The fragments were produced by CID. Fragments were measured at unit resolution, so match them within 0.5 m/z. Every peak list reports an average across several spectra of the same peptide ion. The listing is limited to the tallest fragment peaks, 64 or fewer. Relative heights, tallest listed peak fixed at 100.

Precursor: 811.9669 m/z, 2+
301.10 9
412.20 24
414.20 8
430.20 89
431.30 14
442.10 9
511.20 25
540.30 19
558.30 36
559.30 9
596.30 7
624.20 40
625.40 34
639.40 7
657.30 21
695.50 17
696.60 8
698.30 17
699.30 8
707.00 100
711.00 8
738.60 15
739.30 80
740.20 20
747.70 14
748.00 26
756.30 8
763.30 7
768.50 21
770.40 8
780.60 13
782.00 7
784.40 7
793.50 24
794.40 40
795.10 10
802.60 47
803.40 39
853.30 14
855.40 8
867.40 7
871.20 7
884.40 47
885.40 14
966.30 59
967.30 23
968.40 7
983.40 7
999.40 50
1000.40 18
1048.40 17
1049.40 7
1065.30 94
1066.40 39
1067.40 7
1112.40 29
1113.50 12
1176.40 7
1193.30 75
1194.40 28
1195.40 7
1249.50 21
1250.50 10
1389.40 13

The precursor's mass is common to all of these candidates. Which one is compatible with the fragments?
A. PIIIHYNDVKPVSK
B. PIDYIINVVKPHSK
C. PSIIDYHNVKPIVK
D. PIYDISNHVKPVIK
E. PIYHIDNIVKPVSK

E; PIYHIDNIVKPVSK. Matched b and y ions per candidate: 12 for A, 8 for B, 3 for C, 7 for D and 21 for E.

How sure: 0.99
Labelled peaks:
- 430.20: y4+
- 558.30: y5+
- 657.30: y6+
- 770.40: y7+
- 884.40: y8+
- 999.40: y9+
- 1112.40: y10+
- 1249.50: y11+
- 707.00: y12++
- 763.30: y13++
- 511.20: b4+
- 624.20: b5+
- 739.30: b6+
- 853.30: b7+
- 966.30: b8+
- 1065.30: b9+
- 1193.30: b10+
- 1389.40: b12+
- 695.50: b12++
- 412.20: y4-H2O+
- 540.30: y5-H2O+
- 639.40: y6-H2O+
- 867.40: y8-NH3+
- 1048.40: b9-NH3+
- 1176.40: b10-NH3+
- 596.30: a5+
- 802.60: precursor-H2O++
- 431.30: y4+ isotope
- 559.30: y5+ isotope
- 740.20: b6+ isotope
- 885.40: y8+ isotope
- 967.30: b8+ isotope
- 1000.40: y9+ isotope
- 1049.40: b9-NH3+ isotope
- 1066.40: b9+ isotope
- 1113.50: y10+ isotope
- 1194.40: b10+ isotope
- 1250.50: y11+ isotope